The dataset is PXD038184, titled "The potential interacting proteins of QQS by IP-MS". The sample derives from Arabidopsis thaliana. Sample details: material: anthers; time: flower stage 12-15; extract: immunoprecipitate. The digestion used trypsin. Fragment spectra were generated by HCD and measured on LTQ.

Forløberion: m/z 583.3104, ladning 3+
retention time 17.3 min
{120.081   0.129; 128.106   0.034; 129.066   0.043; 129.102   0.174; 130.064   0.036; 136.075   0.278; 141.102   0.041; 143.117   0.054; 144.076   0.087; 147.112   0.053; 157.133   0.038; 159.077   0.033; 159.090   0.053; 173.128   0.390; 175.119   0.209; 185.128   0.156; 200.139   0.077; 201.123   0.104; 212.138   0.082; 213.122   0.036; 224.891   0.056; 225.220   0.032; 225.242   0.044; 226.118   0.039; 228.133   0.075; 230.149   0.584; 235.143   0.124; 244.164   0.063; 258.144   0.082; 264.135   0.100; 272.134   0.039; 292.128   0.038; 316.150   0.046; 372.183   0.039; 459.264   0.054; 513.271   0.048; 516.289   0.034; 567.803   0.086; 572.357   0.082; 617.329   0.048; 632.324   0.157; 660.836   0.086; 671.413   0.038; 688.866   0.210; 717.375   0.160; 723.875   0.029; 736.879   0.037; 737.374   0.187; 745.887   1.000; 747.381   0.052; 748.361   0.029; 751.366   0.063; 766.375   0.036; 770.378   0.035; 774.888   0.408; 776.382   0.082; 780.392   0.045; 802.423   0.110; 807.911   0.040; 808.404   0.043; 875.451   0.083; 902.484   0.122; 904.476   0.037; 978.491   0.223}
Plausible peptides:
* (+57.02)-SLNIERPTYTNLNR: 0.80
Neutral mass: 1746.909 Da
Matched peaks: Imm-Y (136.075) | y1 (175.119) | internal LN-28 (200.139) | internal LN (228.133) | a2 (230.149) | b2 (258.144) | y2-17 (272.134) | b3 (372.183) | y4 (516.289) | y9^2 (567.803) | y5 (617.329) | y10^2 (632.324) | y11^2 (688.866) | y12-18^2 (736.879) | y12-17^2 (737.374) | y12^2 (745.887) | y6 (780.392) | y13^2 (802.423) | y8 (978.491)